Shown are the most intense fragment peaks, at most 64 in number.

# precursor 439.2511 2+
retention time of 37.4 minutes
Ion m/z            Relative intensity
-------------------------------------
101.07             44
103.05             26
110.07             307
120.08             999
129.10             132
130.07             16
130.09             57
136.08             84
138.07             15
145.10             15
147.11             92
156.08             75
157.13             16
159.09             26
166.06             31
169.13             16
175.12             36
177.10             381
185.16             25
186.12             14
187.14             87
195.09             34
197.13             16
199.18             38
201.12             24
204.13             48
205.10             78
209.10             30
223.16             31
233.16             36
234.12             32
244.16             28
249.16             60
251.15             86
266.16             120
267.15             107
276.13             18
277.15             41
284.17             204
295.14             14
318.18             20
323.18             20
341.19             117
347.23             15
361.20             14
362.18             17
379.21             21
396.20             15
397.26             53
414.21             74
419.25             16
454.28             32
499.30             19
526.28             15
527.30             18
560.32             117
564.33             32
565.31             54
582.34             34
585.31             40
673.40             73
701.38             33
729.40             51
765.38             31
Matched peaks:
147.11: y1 +K
284.17: y2 +H
397.26: y3 +I
560.32: y4 +Y
673.40: y5 +I
205.10: b2 +GF
318.18: b3 +I
129.10: y1-H2O
130.09: y1-NH3
266.16: y2-H2O
267.15: y2-NH3
177.10: a2
223.16: int. IH-CO
249.16: int. IY-CO
251.15: int. IH
277.15: int. IY
414.21: int. YIH
527.30: int. IYIH
110.07: H immonium
120.08: F immonium
136.08: Y immonium
ID: GFIYIHK, probability 98%
Molecular formula: C44H64N10O9
Calculated monoisotopic mass: 876.4858 Da
Mass error: +2.1 ppm
Explained intensity: 70%
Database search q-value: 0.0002
Protein's organism: Drosophila melanogaster
Order not fixed by the main ion series: G1-F2

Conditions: The specimen is from Drosophila melanogaster. Proteins were proteolysed with trypsin. Instrument used: Q Exactive. Fragmentation used: HCD.